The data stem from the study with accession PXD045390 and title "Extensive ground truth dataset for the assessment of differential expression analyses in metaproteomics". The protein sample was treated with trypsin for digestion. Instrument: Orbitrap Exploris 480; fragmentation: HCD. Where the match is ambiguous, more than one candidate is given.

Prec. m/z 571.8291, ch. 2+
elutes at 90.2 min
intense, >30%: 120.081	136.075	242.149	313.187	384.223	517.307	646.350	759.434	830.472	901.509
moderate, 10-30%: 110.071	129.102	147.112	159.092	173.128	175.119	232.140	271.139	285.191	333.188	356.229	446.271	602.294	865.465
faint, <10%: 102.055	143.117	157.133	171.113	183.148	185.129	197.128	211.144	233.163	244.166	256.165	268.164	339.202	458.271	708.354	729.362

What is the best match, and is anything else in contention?
AGIAAIEAITGR, probability 99%

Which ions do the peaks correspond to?
E immonium: 102.06
int GI-CO: 143.12
int IA-CO: 157.13
int GI: 171.11
y1: 175.12
int IA: 185.13
y2: 232.14
b3: 242.15
int IAA: 256.17
a4: 285.19
b4: 313.19
y3: 333.19
a5: 356.23
b5: 384.22
y4: 446.27
y5: 517.31
y6: 646.35
y7: 759.43
y8: 830.47
y9: 901.51

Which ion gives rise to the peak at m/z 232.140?
m/z: 232.140 | Ion: y2 | Description: the last 2 residues (GR), charge 1+

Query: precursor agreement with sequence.
A theoretical m/z of 571.8300 puts the error at -1.6 ppm.

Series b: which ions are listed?
b3, b4 and b5.

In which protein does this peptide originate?
Pyruvate, phosphate dikinase (ppdK, Q1MKC3, Rhizobium johnstonii), residues 71 to 82 (other genes whose proteins hold it: 1).